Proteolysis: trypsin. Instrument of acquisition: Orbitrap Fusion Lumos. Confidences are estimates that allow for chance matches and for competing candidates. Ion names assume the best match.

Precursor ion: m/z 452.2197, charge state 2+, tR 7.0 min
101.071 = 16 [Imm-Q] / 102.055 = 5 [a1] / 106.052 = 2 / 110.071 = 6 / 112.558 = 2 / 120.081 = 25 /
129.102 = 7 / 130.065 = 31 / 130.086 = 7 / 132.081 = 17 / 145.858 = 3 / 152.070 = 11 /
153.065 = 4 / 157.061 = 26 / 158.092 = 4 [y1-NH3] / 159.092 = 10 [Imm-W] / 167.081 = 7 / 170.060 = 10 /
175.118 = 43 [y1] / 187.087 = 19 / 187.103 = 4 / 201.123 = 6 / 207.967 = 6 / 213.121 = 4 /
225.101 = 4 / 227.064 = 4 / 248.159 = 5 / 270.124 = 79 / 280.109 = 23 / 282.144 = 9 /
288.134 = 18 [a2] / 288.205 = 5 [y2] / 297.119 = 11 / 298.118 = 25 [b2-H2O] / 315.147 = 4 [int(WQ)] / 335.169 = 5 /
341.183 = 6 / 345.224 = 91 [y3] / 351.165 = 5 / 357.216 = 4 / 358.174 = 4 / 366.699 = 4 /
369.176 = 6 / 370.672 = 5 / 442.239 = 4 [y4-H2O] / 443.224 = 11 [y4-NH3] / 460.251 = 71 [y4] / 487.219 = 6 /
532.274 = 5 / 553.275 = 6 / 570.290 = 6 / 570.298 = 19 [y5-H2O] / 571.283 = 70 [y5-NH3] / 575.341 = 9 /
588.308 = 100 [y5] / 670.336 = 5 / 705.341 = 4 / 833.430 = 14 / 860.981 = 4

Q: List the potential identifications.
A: EWQDGLR
Conf.: 0.98